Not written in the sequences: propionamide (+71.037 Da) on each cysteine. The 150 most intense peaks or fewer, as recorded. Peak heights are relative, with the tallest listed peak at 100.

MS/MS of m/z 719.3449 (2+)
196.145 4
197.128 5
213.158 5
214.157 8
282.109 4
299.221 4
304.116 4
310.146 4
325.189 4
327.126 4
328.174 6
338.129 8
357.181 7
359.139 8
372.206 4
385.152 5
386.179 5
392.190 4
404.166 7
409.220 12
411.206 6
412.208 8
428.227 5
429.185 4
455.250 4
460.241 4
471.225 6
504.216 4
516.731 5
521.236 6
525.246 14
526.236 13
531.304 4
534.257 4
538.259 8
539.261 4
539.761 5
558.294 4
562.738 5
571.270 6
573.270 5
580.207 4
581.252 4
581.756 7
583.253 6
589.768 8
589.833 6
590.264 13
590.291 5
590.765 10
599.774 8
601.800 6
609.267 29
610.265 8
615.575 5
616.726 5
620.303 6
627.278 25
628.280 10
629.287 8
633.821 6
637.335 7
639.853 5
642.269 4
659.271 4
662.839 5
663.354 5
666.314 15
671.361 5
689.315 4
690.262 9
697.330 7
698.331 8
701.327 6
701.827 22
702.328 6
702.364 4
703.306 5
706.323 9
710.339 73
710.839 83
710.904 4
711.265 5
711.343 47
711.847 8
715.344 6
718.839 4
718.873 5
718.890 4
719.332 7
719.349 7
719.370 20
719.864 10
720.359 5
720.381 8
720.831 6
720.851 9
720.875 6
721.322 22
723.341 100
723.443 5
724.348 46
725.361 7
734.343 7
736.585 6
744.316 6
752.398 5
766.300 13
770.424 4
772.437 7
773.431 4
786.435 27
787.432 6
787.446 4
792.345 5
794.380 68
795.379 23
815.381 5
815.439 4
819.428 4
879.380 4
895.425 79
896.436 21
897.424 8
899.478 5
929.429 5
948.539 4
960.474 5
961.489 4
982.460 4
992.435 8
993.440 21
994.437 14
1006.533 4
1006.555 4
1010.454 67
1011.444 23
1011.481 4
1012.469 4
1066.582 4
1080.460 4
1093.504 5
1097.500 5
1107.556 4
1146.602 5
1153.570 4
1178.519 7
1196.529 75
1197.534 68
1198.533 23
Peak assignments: 214.157 [a2]; 392.190 [y3-NH3]; 409.220 [y3]; 411.206 [b3-NH3]; 428.227 [b3]; 521.236 [y4-NH3]; 525.246 [b4-H2O]; 526.236 [b4-NH3]; 538.259 [y4]; 539.261 [y4 isotope]; 589.768 [y10-H2O++]; 590.264 [y10-NH3++]; 590.765 [y10-NH3++ isotope]; 627.278 [b5-NH3]; 628.280 [b5-NH3 isotope]; 629.287 [b5-NH3 2nd isotope]; 666.314 [y5]; 697.330 [b6-H2O]; 706.323 [y6-NH3]; 710.339 [precursor-H2O++]; 710.839 [precursor-NH3++]; 711.343 [precursor-NH3++ isotope]; 711.847 [precursor-NH3++ 2nd isotope]; 715.344 [b6]; 723.341 [y6]; 724.348 [y6 isotope]; 794.380 [y7]; 795.379 [y7 isotope]; 895.425 [y8]; 896.436 [y8 isotope]; 992.435 [y9-H2O]; 993.440 [y9-NH3]; 994.437 [y9-NH3 isotope]; 1010.454 [y9]; 1011.444 [b9-H2O]; 1178.519 [y10-H2O]; 1196.529 [y10]; 1197.534 [y10 isotope]; 1198.533 [y10 2nd isotope]
Top hit: QIWDTAGQESFR
Chance of being right: 0.99
Next best: none
Elemental formula: C63H92N18O21
Calculated monoisotopic mass: 1436.6684 Da
Precursor error: +4.7 ppm
Matched intensity: 60%
Neutral mass: 1436.675 Da
Peptide ends: one end was not made by the enzyme
Order not fixed by the main ion series: Q1-I2, S10-R12

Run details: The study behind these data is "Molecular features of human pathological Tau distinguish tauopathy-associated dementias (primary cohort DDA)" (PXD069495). The sample was obtained from Homo sapiens. Sample details: material: cerebral cortex; clinical group: Alzheimer disease; extract: sarkosyl-insoluble fraction. Cleavage enzyme: trypsin. The instrument was timsTOF Pro.